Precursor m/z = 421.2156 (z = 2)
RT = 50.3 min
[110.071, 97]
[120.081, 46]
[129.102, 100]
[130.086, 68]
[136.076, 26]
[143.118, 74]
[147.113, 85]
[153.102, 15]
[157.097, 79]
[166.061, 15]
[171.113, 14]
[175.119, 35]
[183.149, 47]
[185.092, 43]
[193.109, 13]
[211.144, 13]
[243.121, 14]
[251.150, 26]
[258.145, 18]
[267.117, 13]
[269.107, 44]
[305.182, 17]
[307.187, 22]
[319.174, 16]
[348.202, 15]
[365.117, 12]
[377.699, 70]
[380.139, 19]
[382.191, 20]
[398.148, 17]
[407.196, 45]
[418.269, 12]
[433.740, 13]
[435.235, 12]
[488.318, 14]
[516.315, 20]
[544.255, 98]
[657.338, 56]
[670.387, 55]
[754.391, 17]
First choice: SPIHMEK
Confidence in the match: 0.99
Could also be: nothing close
PTMs: none | Matched intensity: 69% | Bonds covered: 5 of 6 | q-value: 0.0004 | Protein's organism: Dehalobacter restrictus | Precursor neutral mass: 840.417 Da | Order not shown by the fragments: M5-E6
Fragment matches: 129.102: y1-H2O, 544.255: y4, 110.071: immonium H, 147.113: y1, 157.097: a2, 377.699: y6++, 130.086: y1-NH3, 657.338: y5, 183.149: int PI-CO, 407.196: y3, 269.107: int HM, 185.092: b2, 251.150: int IH, 382.191: int IHM, 380.139: int HME-H2O, 258.145: y2-H2O, 398.148: int HME, 754.391: y6, 348.202: int PIH, 211.144: int PI, 435.235: b4

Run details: Organism(s): Dehalobacter restrictus. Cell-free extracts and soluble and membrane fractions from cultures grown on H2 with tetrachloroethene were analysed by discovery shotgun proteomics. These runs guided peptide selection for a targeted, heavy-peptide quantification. Proteolytic enzyme: trypsin. Note that the data were acquired on Orbitrap Exploris 480 with HCD fragmentation.